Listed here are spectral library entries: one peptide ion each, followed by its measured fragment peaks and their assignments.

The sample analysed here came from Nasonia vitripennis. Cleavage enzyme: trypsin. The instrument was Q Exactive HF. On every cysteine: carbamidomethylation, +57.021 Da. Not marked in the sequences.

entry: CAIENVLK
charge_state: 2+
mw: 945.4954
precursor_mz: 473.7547
masses: [70.066, 72.081, 84.045, 84.081, 86.097, 110.071, 113.071, 116.016, 120.081, 129.102, 130.065, 130.086, 133.043, 136.075, 141.066, 144.011, 147.113, 159.092, 169.133, 170.060, 175.118, 186.123, 187.053, 187.087, 197.127, 199.180, 200.142, 204.080, 215.048, 215.139, 227.154, 232.051, 232.075, 243.134, 244.091, 255.148, 260.197, 272.175, 283.143, 300.171, 317.163, 325.150, 343.159, 345.159, 357.176, 428.249, 456.243, 456.311, 458.269, 464.751, 465.246, 527.278, 559.317, 569.325, 584.336, 588.245, 602.351, 646.350, 669.295, 670.289, 687.306, 715.434, 759.431, 786.470]
heights: [147, 205, 38, 140, 948, 30, 141, 33, 239, 339, 107, 187, 454, 215, 217, 34, 498, 314, 30, 159, 87, 30, 121, 34, 76, 35, 96, 1000, 82, 35, 39, 31, 614, 35, 80, 350, 340, 629, 77, 43, 32, 32, 113, 148, 114, 73, 167, 30, 40, 148, 121, 42, 102, 31, 105, 36, 472, 757, 31, 30, 38, 500, 152, 174]
ion: [null, "imm(V)", "imm(E-H2O)", "imm(K-NH3)", "imm(L/I)", null, null, null, null, "y1-H2O", null, "y1-NH3", "a1", null, null, null, "y1", null, null, null, null, null, null, null, null, null, null, "a2", null, "internal IE-CO", null, null, "b2", "internal IE", "internal EN", null, "y2", null, null, null, "a3", "internal ENV-H2O", "internal ENV", "b3", "internal IEN", null, "internal IENV", null, null, "p-H2O++", "p-NH3++", null, null, null, "y5-H2O", "b5", "y5", null, "b6-H2O", "b6-NH3", "b6", "y6", null, "y7"]
P(correct): 99%

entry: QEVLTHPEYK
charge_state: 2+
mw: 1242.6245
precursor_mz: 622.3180
masses: [86.097, 101.071, 102.055, 110.071, 129.102, 130.086, 136.075, 147.112, 157.132, 158.091, 175.119, 185.163, 186.123, 201.122, 212.101, 213.085, 214.118, 226.152, 227.100, 229.116, 230.113, 235.116, 240.097, 241.079, 244.164, 258.108, 272.169, 288.202, 310.175, 339.163, 340.146, 357.175, 390.162, 444.230, 458.729, 507.731, 516.735, 536.270, 549.762, 566.266, 571.261, 604.299, 604.791, 613.313, 613.810, 614.781, 655.312, 663.341, 673.328, 690.357, 691.336, 755.418, 774.376, 775.361, 789.371, 887.459, 888.447, 903.425, 917.441, 961.454, 986.532, 1014.440, 1015.431, 1032.468]
heights: [564, 211, 147, 581, 1000, 197, 226, 500, 93, 118, 293, 142, 652, 117, 144, 135, 292, 89, 100, 83, 236, 97, 243, 128, 206, 352, 100, 587, 525, 139, 129, 163, 113, 105, 162, 157, 216, 972, 162, 119, 187, 121, 130, 741, 781, 208, 127, 92, 274, 146, 125, 96, 395, 124, 129, 348, 126, 358, 157, 159, 308, 94, 129, 484]
ion: ["imm(L/I)", "a1", "imm(E)", "imm(H)", "y1-H2O", "y1-NH3", "imm(Y)", "y1", null, null, null, null, null, "internal EV-CO", null, null, null, null, "internal PE", "internal EV", "a2", "internal HP", "b2-H2O", "b2-NH3", null, "b2", null, null, "y2", "b3-H2O", "b3-NH3", "b3", "internal PEY", "y7++", "b8-H2O++", null, null, "y4", null, null, null, null, null, "p-H2O++", "p-NH3++", null, "y5-H2O", null, "y5", "b6-H2O", "b6-NH3", null, "y6", null, null, "y7", null, null, "b8-NH3", null, "y8", null, null, null]
P(correct): 99%